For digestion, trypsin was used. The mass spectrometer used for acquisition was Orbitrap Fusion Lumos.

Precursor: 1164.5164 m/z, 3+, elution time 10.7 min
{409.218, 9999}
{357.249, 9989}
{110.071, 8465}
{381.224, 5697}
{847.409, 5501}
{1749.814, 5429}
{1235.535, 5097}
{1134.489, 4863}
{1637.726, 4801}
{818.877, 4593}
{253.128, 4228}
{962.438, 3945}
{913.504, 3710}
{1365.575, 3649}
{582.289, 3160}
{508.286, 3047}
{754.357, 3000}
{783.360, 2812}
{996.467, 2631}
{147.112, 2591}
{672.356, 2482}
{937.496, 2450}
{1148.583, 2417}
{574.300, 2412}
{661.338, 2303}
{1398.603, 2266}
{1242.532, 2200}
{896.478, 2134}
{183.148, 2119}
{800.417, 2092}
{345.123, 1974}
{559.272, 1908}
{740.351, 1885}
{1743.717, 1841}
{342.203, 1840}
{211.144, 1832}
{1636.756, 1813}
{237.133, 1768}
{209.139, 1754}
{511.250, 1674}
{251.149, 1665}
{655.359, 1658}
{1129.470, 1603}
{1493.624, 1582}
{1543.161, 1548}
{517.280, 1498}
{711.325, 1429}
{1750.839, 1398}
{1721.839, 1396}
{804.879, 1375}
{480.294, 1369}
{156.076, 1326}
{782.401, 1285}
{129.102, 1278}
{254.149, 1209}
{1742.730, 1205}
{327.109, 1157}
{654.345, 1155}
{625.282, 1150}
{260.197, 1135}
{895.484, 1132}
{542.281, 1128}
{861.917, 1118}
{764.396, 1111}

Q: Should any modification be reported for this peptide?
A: Modified: yes (carbamidomethylation on C6, carbamidomethylation on C19 and carbamidomethylation on C28).

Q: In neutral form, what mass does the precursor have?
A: 3490.527 Da, obtained as 3 × (m/z − 1.00728).

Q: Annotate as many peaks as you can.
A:
110.071,imm. H
129.102,y1-H2O
147.112,y1
183.148,int. LP-CO
209.139,int. HV-CO
211.144,int. LP
237.133,int. HV
251.149,int. LH
254.149,b3-H2O
260.197,y2
345.123,int. PSC(cam)
357.249,y3
381.224,a4
409.218,b4
480.294,a5
508.286,b5
517.280,y4
574.300,y5
661.338,y6
754.357,b14(2+)
783.360,b7
818.877,b15(2+)
847.409,y7
962.438,y8
996.467,b9
1134.489,y10
1235.535,y11
1398.603,y12
1636.756,b15
1742.730,y15
1749.814,b16

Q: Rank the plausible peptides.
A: ASLHVC(cam)DGRPPTSEELPSC(cam)YTGDDWSGC(cam)PLK, very high

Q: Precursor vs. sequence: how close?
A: A theoretical m/z of 1164.5149 puts the error at +1.3 ppm.